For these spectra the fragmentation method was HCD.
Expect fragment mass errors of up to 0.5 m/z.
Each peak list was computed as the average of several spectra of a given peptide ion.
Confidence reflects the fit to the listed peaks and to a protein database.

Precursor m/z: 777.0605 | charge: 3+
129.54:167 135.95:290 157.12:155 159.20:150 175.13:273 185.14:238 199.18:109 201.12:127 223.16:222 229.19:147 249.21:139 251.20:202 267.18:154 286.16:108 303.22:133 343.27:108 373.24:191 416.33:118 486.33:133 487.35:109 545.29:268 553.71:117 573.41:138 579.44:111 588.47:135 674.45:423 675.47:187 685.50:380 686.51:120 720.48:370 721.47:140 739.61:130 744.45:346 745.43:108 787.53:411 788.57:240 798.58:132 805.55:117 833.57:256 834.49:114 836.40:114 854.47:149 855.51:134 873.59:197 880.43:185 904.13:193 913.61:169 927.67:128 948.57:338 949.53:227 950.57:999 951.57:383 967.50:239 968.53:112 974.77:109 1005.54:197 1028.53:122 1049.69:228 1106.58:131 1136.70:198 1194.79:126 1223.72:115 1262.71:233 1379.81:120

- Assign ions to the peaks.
  175.13,y1 +R
303.22,y2 +Q
416.33,y3 +L
674.45,y5 +EE
787.53,y6 +L
950.57,y7 +Y
1049.69,y8 +V
1136.70,y9 +S
1223.72,y10 +S
135.95,b2++ +RL
486.33,b4 +TD
573.41,b5 +S
720.48,b6 +F
833.57,b7 +L
948.57,b8 +D
1106.58,b10 +GT
1379.81,b13 +SSV
588.47,b11-H2O++
1262.71,b12-H2O
343.27,a3
805.55,y14++ or a7
675.47,y5 M+1
721.47,b6 M+1
788.57,y6 M+1
834.49,b7 M+1
949.53,b8 M+1
951.57,y7 M+1

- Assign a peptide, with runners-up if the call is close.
  RLTDSFLDGTSSVYLEELQR
Match probability: 0.99

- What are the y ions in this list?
  y1, y2, y3, y5, y6, y7, y8, y9 and y10.

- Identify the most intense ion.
  Ion: y7. m/z: 950.57. Corresponds to the last 7 residues (YLEELQR), charge 1+.

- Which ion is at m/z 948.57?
  The ion at m/z 948.57 is b8, corresponding to the first 8 residues (RLTDSFLD), charge 1+.

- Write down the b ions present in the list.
  b2, b4, b5, b6, b7, b8, b10 and b13.